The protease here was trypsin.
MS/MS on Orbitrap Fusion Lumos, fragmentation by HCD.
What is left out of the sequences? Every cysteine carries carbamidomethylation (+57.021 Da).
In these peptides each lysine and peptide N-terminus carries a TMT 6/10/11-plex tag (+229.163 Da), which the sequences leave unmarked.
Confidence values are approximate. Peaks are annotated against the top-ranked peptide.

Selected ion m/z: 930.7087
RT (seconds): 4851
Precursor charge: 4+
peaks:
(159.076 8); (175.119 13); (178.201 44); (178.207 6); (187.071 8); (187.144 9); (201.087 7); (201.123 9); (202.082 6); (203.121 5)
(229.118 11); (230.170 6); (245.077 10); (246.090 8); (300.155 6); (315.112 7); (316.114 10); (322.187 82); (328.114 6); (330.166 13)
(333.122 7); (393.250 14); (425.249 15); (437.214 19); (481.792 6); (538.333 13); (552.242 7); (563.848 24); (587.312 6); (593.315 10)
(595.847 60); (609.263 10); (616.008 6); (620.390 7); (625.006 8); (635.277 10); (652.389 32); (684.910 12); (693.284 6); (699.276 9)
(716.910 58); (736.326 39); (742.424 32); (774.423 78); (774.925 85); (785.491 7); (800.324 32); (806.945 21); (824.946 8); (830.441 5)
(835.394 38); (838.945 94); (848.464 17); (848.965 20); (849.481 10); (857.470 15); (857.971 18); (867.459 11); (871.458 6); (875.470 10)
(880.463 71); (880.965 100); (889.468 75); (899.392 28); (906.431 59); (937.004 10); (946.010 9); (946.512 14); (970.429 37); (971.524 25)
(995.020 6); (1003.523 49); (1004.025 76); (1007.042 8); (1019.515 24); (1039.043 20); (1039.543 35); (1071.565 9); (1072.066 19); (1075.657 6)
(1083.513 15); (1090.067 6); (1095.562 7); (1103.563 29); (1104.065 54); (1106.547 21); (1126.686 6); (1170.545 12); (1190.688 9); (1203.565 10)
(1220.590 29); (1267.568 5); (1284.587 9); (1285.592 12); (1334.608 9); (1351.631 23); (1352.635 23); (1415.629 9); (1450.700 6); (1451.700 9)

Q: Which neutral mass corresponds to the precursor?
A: M = (m/z − 1.00728) × 4 = 3718.806 Da.

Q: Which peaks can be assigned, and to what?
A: internal DA-CO (159.076), y1+ (175.119), internal DA (187.071), internal AE (201.087), internal SL (201.123), internal NS (202.082), internal DL (229.118), whole tag (230.170), internal ED (245.077), internal MN (246.090), internal IDA (300.155), internal MNS-H2O (315.112), internal DAE (316.114), y2+ (322.187), internal TID (330.166), internal MNS (333.122), b3++ (425.249), y3+ (437.214), b4++ (481.792), b5++ (538.333), y4+ (552.242), b6++ (595.847), y5-CH4SO+ (635.277), b7++ (652.389), y5+ (699.276), b8++ (716.910), y6-CH4SO+ (736.326), b9++ (774.423), b9++ isotope (774.925), b3-CH4SO+ (785.491), y6+ (800.324), y7-CH4SO+ (835.394), b10++ (838.945), b11-H2O++ (880.463), b11-H2O++ isotope (880.965), b11++ (889.468), y7+ (899.392), y8-CH4SO+ (906.431), b12-H2O++ (937.004), b12++ (946.010), b12++ isotope (946.512), y8+ (970.429), b13++ (1003.523), b13++ isotope (1004.025), y9-CH4SO+ (1019.515), b14++ (1039.043), b14++ isotope (1039.543), b5+ (1075.657), y9+ (1083.513), b15++ (1103.563), b15++ isotope (1104.065), y10-CH4SO+ (1106.547), b6-CH4SO+ (1126.686), y10+ (1170.545), b6+ (1190.688), y11-CH4SO+ (1220.590), y11-NH3+ (1267.568), y11+ (1284.587), y11+ isotope (1285.592), y12-CH4SO+ (1351.631), y12-CH4SO+ isotope (1352.635), y12+ (1415.629), y13-CH4SO+ (1450.700), y13-CH4SO+ isotope (1451.700)

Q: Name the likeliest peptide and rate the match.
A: {"KM(+15.99)DLIDLEDETIDAEVMNSLAVTM(+15.99)DDFR": "99%"}